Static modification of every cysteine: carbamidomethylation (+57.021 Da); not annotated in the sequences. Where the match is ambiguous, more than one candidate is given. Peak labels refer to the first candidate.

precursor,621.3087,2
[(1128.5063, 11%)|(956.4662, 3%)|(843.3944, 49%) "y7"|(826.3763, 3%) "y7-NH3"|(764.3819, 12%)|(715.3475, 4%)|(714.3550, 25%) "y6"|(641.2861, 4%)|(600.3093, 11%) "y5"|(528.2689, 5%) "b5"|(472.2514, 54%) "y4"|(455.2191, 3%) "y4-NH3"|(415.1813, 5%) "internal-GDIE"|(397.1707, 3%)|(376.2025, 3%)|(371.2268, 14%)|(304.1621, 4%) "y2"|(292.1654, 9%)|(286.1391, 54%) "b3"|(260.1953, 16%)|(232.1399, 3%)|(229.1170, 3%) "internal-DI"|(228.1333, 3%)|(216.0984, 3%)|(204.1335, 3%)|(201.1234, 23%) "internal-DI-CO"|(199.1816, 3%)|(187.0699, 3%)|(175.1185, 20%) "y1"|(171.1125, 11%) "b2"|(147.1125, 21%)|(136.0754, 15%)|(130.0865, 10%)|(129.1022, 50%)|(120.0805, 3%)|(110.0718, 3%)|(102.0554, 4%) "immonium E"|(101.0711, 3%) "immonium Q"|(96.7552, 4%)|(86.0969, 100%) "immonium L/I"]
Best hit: IGDIENQPAER
Confidence in the match: 99%
Mods: none | Elemental formula: C51H84N16O20 | Theoretical neutral mass: 1240.6048 Da | Precursor error: -1.6 ppm | Intensity explained: 65% | Backbone bonds with an ion: 8 of 10 | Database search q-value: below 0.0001 | Protein match: Replication protein A subunit (TRIADDRAFT_50671, B3S571) | Observed mass: 1240.603 Da

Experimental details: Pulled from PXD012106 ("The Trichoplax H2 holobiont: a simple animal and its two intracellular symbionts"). Taxonomy: Trichoplax sp. H2. The proteins were cleaved with trypsin. Fragment spectra were generated by HCD and measured on Q Exactive.